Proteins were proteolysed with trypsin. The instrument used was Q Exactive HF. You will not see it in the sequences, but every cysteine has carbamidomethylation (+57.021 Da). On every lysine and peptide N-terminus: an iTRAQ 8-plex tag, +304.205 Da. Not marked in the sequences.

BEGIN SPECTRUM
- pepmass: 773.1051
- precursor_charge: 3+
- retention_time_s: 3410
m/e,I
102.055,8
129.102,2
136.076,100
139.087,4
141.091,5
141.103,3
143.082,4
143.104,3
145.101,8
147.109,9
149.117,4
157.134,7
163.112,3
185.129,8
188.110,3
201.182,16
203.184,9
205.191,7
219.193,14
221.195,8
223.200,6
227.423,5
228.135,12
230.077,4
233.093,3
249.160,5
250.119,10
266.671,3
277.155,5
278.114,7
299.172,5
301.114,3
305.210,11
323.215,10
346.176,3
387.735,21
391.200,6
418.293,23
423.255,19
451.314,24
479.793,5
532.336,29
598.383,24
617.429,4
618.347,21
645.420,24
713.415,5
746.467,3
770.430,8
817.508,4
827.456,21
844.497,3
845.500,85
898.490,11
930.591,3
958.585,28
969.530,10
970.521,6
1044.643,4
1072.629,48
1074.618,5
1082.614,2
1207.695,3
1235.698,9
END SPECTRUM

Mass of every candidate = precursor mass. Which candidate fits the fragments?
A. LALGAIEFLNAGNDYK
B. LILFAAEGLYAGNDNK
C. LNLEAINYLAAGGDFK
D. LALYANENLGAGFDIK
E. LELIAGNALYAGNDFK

Best fit: C
Matched fragment ions of the b and y series: 2 for A, 2 for B, 15 for C, 2 for D and 5 for E.

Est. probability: 99%
Assignments:
136.076,immonium Y
845.500,b5
1072.629,b7
532.336,b2
958.585,b6
451.314,y1
645.420,b3
598.383,y2
418.293,b1
827.456,y5
228.135,int(NL)
898.490,y6
305.210,cleaved tag
250.119,int(NY-CO)
969.530,y7
1235.698,b8
770.430,y4
102.055,immonium E
185.129,int(AI)
278.114,int(NY)
157.134,int(AI-CO)
713.415,y3
299.172,int(AIN)
249.160,int(YL-CO)
277.155,int(YL)
817.508,a5
617.429,a3
230.077,int(GGD)
143.082,int(AA)
930.591,a6
301.114,int(AGGD)
1207.695,a8
1082.614,y8